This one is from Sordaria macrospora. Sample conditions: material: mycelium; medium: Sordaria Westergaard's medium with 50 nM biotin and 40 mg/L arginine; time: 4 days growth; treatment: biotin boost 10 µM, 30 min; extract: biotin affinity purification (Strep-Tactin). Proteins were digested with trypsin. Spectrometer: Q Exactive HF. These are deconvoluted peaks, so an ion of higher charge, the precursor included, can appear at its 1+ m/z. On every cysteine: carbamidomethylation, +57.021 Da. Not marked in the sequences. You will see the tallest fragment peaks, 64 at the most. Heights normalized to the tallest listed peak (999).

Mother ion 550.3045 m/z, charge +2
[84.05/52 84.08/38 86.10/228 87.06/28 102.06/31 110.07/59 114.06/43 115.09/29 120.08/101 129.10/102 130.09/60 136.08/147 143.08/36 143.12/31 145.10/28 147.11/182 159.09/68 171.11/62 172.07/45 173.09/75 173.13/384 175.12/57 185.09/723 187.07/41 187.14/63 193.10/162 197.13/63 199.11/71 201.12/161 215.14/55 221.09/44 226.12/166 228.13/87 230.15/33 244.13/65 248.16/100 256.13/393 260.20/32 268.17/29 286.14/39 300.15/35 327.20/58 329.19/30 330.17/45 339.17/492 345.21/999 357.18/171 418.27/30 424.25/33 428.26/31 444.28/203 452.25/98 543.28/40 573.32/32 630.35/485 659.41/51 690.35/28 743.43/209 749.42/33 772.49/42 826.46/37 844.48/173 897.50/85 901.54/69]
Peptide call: (ac)-AAATLGEVPTK [99%]
Mods: acetylation on the N-terminus
Elemental formula: C48H82N12O17
Calculated monoisotopic mass: 1098.5921 Da
Error: +2.1 ppm
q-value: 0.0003
Source protein: GMP synthase [glutamine-hydrolyzing] (SMACR_09163, A0A8S8ZY63)
Species: Sordaria macrospora
Measured neutral mass: 1098.594 Da
Fragment ions:
mz,ion
84.05,Imm-E-H2O
84.08,Imm-K-NH3
86.10,Imm-L/I
102.06,Imm-E
114.06,b1
115.09,internal AA-CO
129.10,y1-H2O
130.09,y1-NH3
143.08,internal AA
143.12,internal LG-CO
145.10,internal AT-CO
147.11,y1
171.11,internal LG
173.09,internal AT
185.09,b2
187.07,internal GE
187.14,internal TL-CO
197.13,internal VP
199.11,internal PT
215.14,internal TL
226.12,internal AAT-H2O
228.13,a3
230.15,y2-H2O
244.13,internal AAT
248.16,y2
256.13,b3
286.14,internal GEV
300.15,internal LGE
327.20,y3-H2O
339.17,b4-H2O
345.21,y3
357.18,b4
444.28,y4
452.25,b5-H2O
573.32,y5
630.35,y6
743.43,y7
844.48,y8
897.50,y9-H2O